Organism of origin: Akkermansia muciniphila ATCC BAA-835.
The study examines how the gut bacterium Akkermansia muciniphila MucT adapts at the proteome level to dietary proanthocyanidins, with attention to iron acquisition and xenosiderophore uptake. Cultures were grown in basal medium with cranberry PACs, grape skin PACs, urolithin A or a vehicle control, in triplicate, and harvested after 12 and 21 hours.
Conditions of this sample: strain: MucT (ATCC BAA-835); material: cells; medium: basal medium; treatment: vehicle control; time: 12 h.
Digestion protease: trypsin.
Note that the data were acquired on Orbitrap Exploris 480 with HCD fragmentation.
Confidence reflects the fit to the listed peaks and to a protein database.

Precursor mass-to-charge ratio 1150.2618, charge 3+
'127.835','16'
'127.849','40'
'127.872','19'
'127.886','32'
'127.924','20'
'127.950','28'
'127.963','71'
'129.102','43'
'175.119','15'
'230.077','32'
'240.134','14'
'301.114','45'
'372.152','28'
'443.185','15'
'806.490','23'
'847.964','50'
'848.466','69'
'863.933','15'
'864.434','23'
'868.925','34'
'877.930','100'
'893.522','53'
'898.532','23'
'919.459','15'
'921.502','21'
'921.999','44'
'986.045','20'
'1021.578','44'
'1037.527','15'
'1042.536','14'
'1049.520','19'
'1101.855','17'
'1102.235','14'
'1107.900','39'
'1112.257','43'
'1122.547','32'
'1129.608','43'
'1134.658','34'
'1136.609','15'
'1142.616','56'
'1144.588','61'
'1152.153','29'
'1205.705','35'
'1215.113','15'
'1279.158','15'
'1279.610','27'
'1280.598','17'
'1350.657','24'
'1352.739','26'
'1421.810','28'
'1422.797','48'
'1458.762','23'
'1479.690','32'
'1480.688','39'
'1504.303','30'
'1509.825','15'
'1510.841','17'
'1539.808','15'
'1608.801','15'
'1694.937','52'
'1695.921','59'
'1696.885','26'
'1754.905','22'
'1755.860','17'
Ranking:
1) DNAAAGAFYRELAEKFPSSAFALQSGGYLLRK 90%
Modified residues: none; Precursor mass error: +1.7 ppm; Matched intensity: 48%; Backbone bonds with an ion: 15 of 31; From protein: Ancillary SecYEG translocon subunit/Cell division coordinator CpoB TPR domain-containing protein (Amuc_1056, B2UQZ7); Neutral mass: 3447.764 Da; Stretches of unproven order: D1-N2, G6-L12, P17-S18, S19-F21, G26-K32
Peak labels:
| m/z | ion |
|---|---|
| 806.490 | y_7 |
| 893.522 | y_8 +S |
| 1021.578 | y_9 +Q |
| 1134.658 | y_10 +L |
| 1205.705 | y_11 +A |
| 1510.841 | y_14 +SAF |
| 1694.937 | y_16 +PS |
| 847.964 | y_16^2 |
| 921.502 | y_17^2 +F |
| 230.077 | b_2 +DN |
| 301.114 | b_3 +A |
| 372.152 | b_4 +A |
| 443.185 | b_5 +A |
| 1279.610 | b_12 |
| 1350.657 | b_13 +A |
| 1479.690 | b_14 +E |
| 877.930 | b_16^2 +KF |
| 1122.547 | b_21^2 |
| 129.102 | y_1-H2O |
| 868.925 | b_16-H2O^2 |
| 1144.588 | parent-NH3^3 |
| 848.466 | y_16^2 isotope |
| 921.999 | y_17^2 isotope |
| 1480.688 | b_14 isotope |